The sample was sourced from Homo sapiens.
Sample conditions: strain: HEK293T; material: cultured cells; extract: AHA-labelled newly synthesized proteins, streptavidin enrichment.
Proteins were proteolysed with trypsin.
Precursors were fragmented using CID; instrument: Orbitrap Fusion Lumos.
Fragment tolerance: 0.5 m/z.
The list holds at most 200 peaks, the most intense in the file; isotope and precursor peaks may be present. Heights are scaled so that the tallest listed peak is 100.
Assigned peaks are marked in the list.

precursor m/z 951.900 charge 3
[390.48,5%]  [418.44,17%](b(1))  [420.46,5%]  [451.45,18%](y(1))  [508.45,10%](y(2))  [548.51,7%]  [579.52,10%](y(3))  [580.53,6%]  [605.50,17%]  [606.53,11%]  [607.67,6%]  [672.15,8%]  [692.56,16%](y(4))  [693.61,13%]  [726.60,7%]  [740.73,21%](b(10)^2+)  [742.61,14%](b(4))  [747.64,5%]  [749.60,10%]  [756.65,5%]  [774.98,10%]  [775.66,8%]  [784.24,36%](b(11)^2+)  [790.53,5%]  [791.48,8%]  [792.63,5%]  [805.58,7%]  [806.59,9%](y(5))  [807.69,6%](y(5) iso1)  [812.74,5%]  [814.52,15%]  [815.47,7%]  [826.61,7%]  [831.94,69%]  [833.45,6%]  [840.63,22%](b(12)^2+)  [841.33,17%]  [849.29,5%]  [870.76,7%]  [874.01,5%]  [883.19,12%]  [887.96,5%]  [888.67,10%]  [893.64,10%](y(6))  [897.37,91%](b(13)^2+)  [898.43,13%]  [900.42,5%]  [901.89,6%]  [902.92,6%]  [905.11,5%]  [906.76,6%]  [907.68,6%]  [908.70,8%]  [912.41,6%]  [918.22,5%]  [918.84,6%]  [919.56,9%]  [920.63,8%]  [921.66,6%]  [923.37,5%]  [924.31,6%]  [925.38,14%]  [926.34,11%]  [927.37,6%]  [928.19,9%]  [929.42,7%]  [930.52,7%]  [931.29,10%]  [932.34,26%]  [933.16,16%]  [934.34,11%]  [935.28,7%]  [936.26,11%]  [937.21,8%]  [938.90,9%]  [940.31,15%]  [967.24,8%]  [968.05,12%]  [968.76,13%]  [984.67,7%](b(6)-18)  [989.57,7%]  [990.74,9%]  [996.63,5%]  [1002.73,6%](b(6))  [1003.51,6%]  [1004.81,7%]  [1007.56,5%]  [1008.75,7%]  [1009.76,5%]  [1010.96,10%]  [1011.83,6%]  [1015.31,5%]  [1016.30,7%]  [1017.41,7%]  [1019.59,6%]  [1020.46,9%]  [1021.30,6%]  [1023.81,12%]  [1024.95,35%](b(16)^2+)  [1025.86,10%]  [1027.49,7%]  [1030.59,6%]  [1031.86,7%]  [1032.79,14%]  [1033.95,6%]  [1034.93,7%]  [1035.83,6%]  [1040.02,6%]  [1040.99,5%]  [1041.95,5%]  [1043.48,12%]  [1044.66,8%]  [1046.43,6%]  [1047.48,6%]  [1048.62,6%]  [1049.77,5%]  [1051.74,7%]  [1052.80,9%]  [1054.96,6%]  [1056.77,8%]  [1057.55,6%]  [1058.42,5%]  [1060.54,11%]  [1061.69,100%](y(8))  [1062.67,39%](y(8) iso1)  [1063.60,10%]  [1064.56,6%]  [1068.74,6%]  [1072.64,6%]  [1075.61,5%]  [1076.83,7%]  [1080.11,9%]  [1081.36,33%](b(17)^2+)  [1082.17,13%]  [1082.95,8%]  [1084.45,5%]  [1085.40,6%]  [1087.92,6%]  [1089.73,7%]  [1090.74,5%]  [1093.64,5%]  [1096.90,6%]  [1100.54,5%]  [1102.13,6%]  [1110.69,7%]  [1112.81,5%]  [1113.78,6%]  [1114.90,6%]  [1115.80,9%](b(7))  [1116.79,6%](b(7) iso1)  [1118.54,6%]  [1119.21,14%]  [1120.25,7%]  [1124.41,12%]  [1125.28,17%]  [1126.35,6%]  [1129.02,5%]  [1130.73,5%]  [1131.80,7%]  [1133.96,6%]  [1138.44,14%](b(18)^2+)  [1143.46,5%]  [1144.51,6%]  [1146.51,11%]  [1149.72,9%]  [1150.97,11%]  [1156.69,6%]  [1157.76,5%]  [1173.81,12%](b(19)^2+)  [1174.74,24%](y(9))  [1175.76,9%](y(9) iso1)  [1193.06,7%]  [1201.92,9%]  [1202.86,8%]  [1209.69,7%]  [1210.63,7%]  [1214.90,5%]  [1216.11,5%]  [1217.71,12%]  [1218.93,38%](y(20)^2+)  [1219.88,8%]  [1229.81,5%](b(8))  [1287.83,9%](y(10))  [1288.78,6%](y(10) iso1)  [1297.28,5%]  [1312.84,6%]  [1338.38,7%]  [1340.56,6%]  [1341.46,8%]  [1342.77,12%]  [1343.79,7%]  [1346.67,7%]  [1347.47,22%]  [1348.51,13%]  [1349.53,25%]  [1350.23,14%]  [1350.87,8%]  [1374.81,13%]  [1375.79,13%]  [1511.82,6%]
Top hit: [+304.2071]-IPLNPYLNLHSLLPASNLAGK[+304.2071]
Confidence: 99%
Chemical formula: C120[13C]14H219N29[15N]4O34 | Intensity explained: 30% | Backbone bonds with an ion: 15 of 20 | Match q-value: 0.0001 | Species: Homo sapiens | Observed mass: 2852.678 Da | Residues the ladder does not order: P2-N4, P5-Y6, L9-H10, P14-A15